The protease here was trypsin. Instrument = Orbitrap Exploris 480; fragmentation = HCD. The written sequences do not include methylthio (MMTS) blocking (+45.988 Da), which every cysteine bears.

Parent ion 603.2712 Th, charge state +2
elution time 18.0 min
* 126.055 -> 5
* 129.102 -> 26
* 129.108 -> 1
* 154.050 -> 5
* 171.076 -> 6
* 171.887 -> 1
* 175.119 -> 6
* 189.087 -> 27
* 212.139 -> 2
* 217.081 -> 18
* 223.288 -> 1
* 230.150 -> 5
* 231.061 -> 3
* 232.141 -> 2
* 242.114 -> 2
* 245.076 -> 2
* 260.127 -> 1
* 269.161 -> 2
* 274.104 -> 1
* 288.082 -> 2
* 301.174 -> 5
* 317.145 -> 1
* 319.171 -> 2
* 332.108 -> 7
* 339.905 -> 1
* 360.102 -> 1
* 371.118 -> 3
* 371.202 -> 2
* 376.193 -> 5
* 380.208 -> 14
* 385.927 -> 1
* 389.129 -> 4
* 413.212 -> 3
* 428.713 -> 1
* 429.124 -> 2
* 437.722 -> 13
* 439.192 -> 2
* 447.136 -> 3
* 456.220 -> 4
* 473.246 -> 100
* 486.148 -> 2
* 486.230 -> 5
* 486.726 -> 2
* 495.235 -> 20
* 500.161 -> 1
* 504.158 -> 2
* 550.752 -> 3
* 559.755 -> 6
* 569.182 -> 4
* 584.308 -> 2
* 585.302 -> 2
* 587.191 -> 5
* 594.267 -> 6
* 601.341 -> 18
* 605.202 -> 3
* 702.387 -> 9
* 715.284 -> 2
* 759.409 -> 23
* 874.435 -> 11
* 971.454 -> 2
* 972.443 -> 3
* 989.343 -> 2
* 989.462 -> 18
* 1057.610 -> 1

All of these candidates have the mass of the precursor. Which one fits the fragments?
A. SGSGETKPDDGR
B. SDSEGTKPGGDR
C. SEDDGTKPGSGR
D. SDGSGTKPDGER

(C)
Matching the b and y ions to the spectrum gives 3 for A, 2 for B, 20 for C and 3 for D.

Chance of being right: 0.99
Ions assigned:
y1 175.12
a2 189.09
int(TK-H2O) 212.14
b2 217.08
int(TK) 230.15
int(DD) 231.06
y2 232.14
int(PGS) 242.11
int(ED) 245.08
int(DGT) 274.10
int(DDG) 288.08
y6^2+ 301.17
y3 319.17
b3 332.11
int(EDD) 360.10
y8-H2O^2+ 371.20
y4 376.19
y8^2+ 380.21
int(DDGT) 389.13
y9-H2O^2+ 428.71
b4-H2O 429.12
y9^2+ 437.72
b4 447.14
y5-NH3 456.22
y5 473.25
b5-H2O 486.15
y10-H2O^2+ 486.23
y10-NH3^2+ 486.73
y10^2+ 495.24
b5 504.16
y11-H2O^2+ 550.75
y11^2+ 559.76
y6-NH3 584.31
b6-H2O 587.19
precursor-H2O^2+ 594.27
y6 601.34
b6 605.20
y7 702.39
b7-H2O 715.28
y8 759.41
y9 874.44
y10-H2O 971.45
y10-NH3 972.44
y10 989.46